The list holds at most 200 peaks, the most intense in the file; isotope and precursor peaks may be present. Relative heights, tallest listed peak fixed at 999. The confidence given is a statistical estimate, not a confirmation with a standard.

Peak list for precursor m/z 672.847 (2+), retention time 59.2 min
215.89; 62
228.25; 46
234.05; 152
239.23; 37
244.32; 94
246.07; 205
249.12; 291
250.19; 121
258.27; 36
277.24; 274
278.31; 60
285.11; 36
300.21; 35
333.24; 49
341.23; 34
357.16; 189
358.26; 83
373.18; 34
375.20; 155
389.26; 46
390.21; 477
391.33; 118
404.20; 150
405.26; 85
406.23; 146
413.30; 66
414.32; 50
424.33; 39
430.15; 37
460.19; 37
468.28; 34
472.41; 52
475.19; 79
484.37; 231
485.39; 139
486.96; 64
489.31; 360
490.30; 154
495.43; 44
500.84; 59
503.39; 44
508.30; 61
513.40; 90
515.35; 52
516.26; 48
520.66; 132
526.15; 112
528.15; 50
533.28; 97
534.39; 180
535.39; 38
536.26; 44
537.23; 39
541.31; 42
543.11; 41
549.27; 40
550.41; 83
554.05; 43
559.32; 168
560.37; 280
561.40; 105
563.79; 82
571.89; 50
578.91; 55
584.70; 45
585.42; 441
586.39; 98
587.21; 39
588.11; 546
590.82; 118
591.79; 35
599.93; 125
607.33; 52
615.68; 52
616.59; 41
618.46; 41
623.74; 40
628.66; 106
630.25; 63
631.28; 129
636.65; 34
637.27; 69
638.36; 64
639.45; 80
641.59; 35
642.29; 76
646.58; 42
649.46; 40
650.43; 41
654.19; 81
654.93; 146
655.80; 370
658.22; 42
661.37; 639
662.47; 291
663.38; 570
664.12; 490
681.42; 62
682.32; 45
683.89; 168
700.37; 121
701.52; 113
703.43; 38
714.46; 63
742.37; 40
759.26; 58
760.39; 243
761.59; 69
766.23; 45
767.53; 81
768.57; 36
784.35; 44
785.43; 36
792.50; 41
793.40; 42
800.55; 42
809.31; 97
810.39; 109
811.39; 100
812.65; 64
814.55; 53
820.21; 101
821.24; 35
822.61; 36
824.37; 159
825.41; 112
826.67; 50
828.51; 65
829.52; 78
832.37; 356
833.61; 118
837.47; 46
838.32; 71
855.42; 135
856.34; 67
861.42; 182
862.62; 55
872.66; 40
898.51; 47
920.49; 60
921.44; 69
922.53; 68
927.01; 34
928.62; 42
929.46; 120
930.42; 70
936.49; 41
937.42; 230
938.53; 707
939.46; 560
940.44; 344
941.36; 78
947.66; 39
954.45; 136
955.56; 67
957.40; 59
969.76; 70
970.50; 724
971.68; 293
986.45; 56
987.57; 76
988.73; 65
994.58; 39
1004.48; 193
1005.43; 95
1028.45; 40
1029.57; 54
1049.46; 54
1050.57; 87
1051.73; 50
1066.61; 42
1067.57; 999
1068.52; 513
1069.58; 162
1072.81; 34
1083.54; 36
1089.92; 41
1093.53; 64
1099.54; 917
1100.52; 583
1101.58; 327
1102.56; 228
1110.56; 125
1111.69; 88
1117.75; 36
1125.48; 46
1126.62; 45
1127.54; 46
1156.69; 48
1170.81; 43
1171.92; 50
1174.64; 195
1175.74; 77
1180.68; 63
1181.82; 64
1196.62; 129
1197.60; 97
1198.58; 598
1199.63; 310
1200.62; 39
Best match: AVGLGDRWDEVK
Estimated confidence: 98%
Formula: C59H93N17O19; Share of listed intensity explained: 25%; Cleavages seen: 8 of 11; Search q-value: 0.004; Source protein: Pyruvate carboxylase (HNR31_000896, A0A7V9Z4Z8); Residues: 848-859; Precursor neutral mass: 1343.679 Da
Fragment assignments:
| m/z | ion |
|---|---|
| 246.07 | y2 |
| 341.23 | b4 |
| 375.20 | y3 |
| 513.40 | b6 |
| 559.32 | y9(2+) |
| 588.11 | y10(2+) |
| 664.12 | parent-H2O(2+) |
| 832.37 | y6 |
| 837.47 | b8-H2O |
| 855.42 | b8 |
| 856.34 | b8 M+1 |
| 929.46 | y7-H2O |
| 970.50 | b9 |
| 971.68 | b9 M+1 |
| 1004.48 | y8 |
| 1005.43 | y8 M+1 |
| 1099.54 | b10 |
| 1100.52 | b10 M+1 |
| 1174.64 | y10 |
| 1175.74 | y10 M+1 |
| 1198.58 | b11 |
| 1199.63 | b11 M+1 |

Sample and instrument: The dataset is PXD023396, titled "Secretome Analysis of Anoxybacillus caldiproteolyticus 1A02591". In terms of species, the sample is from Thermaerobacillus caldiproteolyticus. Conditions of this sample: strain: 1A02591; material: culture supernatant (secretome); medium: casein medium (0.3% casein, 0.2% yeast extract, artificial seawater, pH 7.5); time: 12 h growth at 55°C; extract: TCA/acetone precipitated proteins, trypsin digest; genome: JAEILW000000000. Digested with trypsin. The instrument in this experiment was LTQ Orbitrap Elite; ions were fragmented by CID. Expect fragment mass errors of up to 0.5 m/z.